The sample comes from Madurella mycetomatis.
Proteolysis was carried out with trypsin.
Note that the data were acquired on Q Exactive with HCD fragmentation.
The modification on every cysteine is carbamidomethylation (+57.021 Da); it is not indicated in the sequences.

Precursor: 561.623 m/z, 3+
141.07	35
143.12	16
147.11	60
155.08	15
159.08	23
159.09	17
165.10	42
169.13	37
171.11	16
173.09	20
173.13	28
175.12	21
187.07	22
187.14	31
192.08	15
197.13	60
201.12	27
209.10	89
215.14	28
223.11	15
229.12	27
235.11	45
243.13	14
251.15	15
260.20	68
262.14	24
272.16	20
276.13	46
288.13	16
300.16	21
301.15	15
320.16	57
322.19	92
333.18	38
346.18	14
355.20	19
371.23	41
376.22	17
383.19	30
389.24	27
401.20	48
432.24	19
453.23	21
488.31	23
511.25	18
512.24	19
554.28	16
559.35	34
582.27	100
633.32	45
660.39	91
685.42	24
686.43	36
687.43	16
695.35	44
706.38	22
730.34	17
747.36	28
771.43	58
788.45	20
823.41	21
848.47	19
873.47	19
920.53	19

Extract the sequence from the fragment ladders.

The 3+ precursor ion, m/z 561.623, has neutral mass 1681.847 Da.

Reading the y ions from the C-terminus, with water plus a proton (19.018) as the start:
y1 147.11: +128.09 = K
y2 262.14: +115.03 = D
y3 333.18: +71.04 = A
y4 432.24: +99.06 = V
y ion 633.32: +201.08 = a gap consistent with N + S
y ion 747.36: +114.04 = N
From the last y ion to the intact peptide (MH+): 935.49 = a gap, left open

Start at 1.007 (a proton) and follow the b series from the N-terminus:
b2 209.10: +208.09 = a gap consistent with A + H
b3 322.19: +113.09 = L/I
b4 453.23: +131.04 = M
b5 582.27: +129.04 = E
b6 695.35: +113.08 = L/I
b7 823.41: +128.06 = Q

Between the cleavages of b 823.41 and y 747.36, by the precursor mass: 113.09 = L/I

Result: <gap 208.09>LMELQLN<gap 201.08>VADK, incomplete where a mass is shown. Read L as L or I.

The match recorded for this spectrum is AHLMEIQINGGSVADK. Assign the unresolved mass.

- AH: calculated 208.096, observed 208.09
- GGS: calculated 201.075, observed 201.08
Peptide mass: 1681.846 Da (calculated).

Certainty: almost certain, 99%
Matched peaks:
* 147.11 = y1
* 262.14 = y2
* 333.18 = y3
* 432.24 = y4
* 633.32 = y7
* 747.36 = y8
* 209.10 = b2
* 322.19 = b3
* 453.23 = b4
* 582.27 = b5
* 695.35 = b6
* 823.41 = b7
* 730.34 = y8-NH3
* 554.28 = a5
* 301.15 = int GGSV